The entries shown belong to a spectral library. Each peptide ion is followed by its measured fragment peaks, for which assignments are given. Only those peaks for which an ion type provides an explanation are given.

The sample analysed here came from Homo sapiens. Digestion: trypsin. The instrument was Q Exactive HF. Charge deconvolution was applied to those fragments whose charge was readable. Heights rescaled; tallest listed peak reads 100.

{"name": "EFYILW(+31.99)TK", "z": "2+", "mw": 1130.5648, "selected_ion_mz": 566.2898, "mz_values": [102.055, 120.081, 129.102, 130.087, 136.076, 147.113, 248.161, 249.123, 249.160, 277.118, 277.155, 332.161, 422.171, 449.204, 466.230, 579.314, 692.399, 855.462], "intensity_values": [6, 33, 20, 14, 100, 31, 13, 40, 18, 18, 7, 8, 9, 15, 21, 83, 34, 32], "label": ["a1+", "Imm-F", "y1-H2O+", "y1-NH3+", "Imm-Y", "y1+", "y2+", "a2+", "internal YI-CO", "b2+", "internal YI", "internal LW(+31.99)", "b3-H2O+", "y3-NH3+", "y3+", "y4+", "y5+", "y6+"]}
Est. probability: 0.90

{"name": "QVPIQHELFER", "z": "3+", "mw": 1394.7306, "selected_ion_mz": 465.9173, "mz_values": [101.071, 102.055, 110.072, 120.081, 175.119, 183.149, 200.139, 210.124, 211.144, 339.202, 415.712, 470.735, 479.740, 564.313, 693.357, 830.415, 941.445, 958.473, 1071.557, 1168.610], "intensity_values": [19, 17, 35, 43, 44, 68, 89, 34, 32, 28, 17, 20, 15, 52, 60, 80, 21, 45, 33, 100], "label": ["a1+", "Imm-E", "Imm-H", "Imm-F", "y1+", "internal PI-CO", "a2+", "b2-H2O+", "internal PI", "internal PIQ", "y6++", "y7-H2O++", "y7++", "y4+", "y5+", "y6+", "y7-NH3+", "y7+", "y8+", "y9+"]}
Est. probability: 0.99

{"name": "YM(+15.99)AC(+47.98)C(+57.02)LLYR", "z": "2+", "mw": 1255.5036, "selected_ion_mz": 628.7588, "mz_values": [136.076, 175.119, 311.106, 321.156, 338.182, 382.143, 451.267, 530.105, 564.351, 693.167, 724.382], "intensity_values": [43, 49, 20, 6, 100, 20, 65, 5, 31, 6, 36], "label": ["Imm-Y", "y1+", "b2+", "y2-NH3+", "y2+", "b3+", "y3+", "internal M(+15.99)AC(+47.98)C(+57.02)", "y4+", "b5+", "y5+"]}
Est. probability: 0.90

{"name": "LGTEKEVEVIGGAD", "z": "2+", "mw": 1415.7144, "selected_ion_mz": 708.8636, "mz_values": [101.071, 129.066, 134.045, 171.113, 186.087, 205.082, 228.134, 244.093, 262.103, 299.171, 301.114, 319.124, 432.209, 658.340, 757.411, 886.451, 967.508, 985.520, 1098.604, 1155.623], "intensity_values": [15, 20, 22, 9, 48, 47, 14, 18, 11, 10, 9, 38, 22, 8, 18, 43, 13, 100, 22, 12], "label": ["internal GA-CO", "internal GA", "y1+", "b2+", "internal GGA", "y2+", "internal IGG", "y3-H2O+", "y3+", "internal IGGA", "y4-H2O+", "y4+", "y5+", "b6+", "b7+", "b8+", "b9-H2O+", "b9+", "b10+", "b11+"]}
Est. probability: 0.99